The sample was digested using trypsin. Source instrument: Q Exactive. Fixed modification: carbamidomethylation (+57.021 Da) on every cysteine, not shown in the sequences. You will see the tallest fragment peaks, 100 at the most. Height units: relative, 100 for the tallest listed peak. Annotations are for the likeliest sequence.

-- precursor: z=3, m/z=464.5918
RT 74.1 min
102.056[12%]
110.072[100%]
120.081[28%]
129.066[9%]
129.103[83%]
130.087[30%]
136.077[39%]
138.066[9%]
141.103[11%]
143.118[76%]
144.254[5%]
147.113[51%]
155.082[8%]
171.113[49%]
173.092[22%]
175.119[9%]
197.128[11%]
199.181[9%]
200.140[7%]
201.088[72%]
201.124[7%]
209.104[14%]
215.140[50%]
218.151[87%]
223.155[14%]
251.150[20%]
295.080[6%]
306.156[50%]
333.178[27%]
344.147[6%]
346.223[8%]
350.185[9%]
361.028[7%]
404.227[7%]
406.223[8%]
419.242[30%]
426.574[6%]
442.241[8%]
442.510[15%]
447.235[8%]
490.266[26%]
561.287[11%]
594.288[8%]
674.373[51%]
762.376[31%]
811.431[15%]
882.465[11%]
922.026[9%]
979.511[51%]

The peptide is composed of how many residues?
Number of residues: 13.

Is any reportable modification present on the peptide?
No modification to report.

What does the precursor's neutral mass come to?
By the relation M = (m/z − 1.00728) × 3, M is 1390.754 Da.

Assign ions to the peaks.
y(1) (147.11), y(2) (218.15), y(3) (333.18), y(5) (561.29), y(6) (674.37), y(7) (811.43), y(7)++ (406.22), y(8) (882.47), y(9)++ (490.27), b(2) (171.11), y(1)-H2O (129.10), y(1)-NH3 (130.09), y(2)-H2O (200.14), y(2)-NH3 (201.12), a(2) (143.12), int AE-CO (173.09), int AE (201.09), int AH (209.10), int HL-CO (223.16), int HL (251.15), int PAH (306.16), int LDD (344.15), int IPAH (419.24), Imm-E (102.06), Imm-H (110.07)

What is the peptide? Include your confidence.
VAEIPAHLLDDAK, 99%